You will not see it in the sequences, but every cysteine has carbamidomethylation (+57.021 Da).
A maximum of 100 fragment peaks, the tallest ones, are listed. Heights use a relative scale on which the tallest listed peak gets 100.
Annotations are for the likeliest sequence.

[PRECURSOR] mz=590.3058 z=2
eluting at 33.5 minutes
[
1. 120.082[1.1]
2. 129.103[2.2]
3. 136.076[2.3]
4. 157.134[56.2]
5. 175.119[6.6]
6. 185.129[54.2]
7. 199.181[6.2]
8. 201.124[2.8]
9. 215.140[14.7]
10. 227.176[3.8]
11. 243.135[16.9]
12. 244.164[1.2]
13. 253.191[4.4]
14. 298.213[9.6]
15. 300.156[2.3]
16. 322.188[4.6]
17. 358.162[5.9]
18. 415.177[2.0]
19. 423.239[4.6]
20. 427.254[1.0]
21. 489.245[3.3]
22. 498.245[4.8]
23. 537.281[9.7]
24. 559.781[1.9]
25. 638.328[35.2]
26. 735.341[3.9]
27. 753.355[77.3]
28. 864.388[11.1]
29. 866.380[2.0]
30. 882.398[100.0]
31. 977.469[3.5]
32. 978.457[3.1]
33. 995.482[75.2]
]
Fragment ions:
175.119,y1
322.188,y2
423.239,y3
537.281,y4
638.328,y5
753.355,y6
882.398,y7
995.482,y8
498.245,y8^2
185.129,b2
298.213,b3
427.254,b4
735.341,y6-H2O
864.388,y7-H2O
977.469,y8-H2O
978.457,y8-NH3
489.245,y8-H2O^2
157.134,a2
199.181,internal-LL-CO
215.140,internal-LE-CO
227.176,internal-LL
243.135,internal-LE
358.162,internal-LED
120.082,imm. F
What it could be:
  ALLEDTNTFR: 0.99
Precursor mass error: +3.3 ppm; Taxon: Homo sapiens; Precursor neutral mass: 1178.597 Da; Residues whose order the peaks leave open: A1-L2

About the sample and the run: The sample was taken from Homo sapiens. The experiment used HCD for fragmentation.